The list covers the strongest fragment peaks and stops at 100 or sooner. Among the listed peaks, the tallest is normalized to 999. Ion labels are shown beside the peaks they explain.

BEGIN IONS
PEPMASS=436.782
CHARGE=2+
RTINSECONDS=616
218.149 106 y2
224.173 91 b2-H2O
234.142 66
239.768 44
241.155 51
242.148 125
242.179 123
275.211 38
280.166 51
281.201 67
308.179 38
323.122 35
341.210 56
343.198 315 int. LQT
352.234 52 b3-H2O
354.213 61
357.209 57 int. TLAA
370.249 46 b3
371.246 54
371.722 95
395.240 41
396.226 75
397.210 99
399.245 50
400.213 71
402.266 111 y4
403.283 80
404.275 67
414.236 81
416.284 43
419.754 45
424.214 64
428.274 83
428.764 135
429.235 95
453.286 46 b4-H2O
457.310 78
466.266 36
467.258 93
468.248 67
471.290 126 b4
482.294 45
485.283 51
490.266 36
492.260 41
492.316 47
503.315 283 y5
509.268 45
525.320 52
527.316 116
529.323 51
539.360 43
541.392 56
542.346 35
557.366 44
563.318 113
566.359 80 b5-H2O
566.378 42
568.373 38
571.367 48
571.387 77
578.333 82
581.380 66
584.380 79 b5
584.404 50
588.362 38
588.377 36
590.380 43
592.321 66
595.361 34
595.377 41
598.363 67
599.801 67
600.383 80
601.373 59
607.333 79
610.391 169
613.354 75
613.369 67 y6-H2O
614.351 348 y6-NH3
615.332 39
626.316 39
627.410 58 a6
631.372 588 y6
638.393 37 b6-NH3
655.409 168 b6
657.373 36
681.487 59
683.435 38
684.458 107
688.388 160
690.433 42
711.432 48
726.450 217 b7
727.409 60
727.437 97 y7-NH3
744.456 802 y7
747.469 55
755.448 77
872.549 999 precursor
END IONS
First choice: KLQTLAAK
Confidence: high, 99%
Could also be: n/a
Modified residues: none
Formula: C39H73N11O11
Theoretical neutral mass: 871.5491 Da
Intensity explained: 49%
Cleavages seen: 7 of 7
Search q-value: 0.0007
Observed mass: 871.549 Da

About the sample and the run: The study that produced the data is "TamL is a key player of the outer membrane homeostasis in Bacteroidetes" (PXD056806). Sample organism: Flavobacterium johnsoniae. Conditions of this sample: medium: CYE medium. The digesting enzyme was trypsin. Acquired on timsTOF Pro.